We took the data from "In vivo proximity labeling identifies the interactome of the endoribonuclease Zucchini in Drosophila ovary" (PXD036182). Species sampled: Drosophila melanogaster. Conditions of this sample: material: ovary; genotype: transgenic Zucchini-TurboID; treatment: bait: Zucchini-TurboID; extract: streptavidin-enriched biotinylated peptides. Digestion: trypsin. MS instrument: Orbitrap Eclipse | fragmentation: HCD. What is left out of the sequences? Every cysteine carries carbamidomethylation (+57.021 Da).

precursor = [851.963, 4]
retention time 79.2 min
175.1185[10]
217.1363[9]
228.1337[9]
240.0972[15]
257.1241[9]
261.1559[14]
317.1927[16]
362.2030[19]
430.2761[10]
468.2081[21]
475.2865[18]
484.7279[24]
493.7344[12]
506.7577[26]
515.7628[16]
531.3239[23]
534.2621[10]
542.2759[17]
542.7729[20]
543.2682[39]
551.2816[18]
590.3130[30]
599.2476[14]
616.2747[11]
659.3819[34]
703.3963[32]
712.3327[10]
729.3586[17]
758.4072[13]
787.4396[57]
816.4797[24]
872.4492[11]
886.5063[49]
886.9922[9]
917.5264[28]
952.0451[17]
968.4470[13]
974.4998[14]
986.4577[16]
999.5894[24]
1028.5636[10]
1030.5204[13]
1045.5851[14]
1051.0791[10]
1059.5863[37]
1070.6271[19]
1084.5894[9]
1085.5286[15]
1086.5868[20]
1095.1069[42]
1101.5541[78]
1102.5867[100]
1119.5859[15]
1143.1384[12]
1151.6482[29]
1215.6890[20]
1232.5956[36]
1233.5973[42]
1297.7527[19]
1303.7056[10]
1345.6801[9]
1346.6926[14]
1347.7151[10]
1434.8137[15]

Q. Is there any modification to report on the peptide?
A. None.

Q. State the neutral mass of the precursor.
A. Mass (neutral) 3403.823 Da, computed as (m/z − 1.00728) × 4.

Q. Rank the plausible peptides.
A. QQLDMLSSTVIASQLQNLHNLAIVQQTLAAR
Posterior probability: 0.99
Alternative assignments: none in contention

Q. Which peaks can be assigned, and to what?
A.
* 175.1185 = y1
* 228.1337 = NL internal
* 240.0972 = b2-NH3
* 257.1241 = b2
* 317.1927 = y3
* 430.2761 = y4
* 468.2081 = b4-NH3
* 531.3239 = y5
* 599.2476 = b5-NH3
* 616.2747 = b5
* 659.3819 = y6
* 712.3327 = b6-NH3
* 729.3586 = b6
* 787.4396 = y7
* 886.5063 = y8
* 886.9922 = y16-NH3++
* 952.0451 = y17++
* 986.4577 = b9-H2O
* 999.5894 = y9
* 1051.0791 = y19-NH3++
* 1059.5863 = y19++
* 1070.6271 = y10
* 1085.5286 = b10-H2O
* 1086.5868 = y20-NH3++
* 1095.1069 = y20++
* 1143.1384 = y21-NH3++
* 1151.6482 = y21++
* 1297.7527 = y12
* 1434.8137 = y13

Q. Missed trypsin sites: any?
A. No site was missed.

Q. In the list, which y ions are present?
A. y1, y3, y4, y5, y6, y7, y8, y9, y10, y12, y13, y17, y19, y20 and y21.

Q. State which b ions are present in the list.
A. b2, b5 and b6.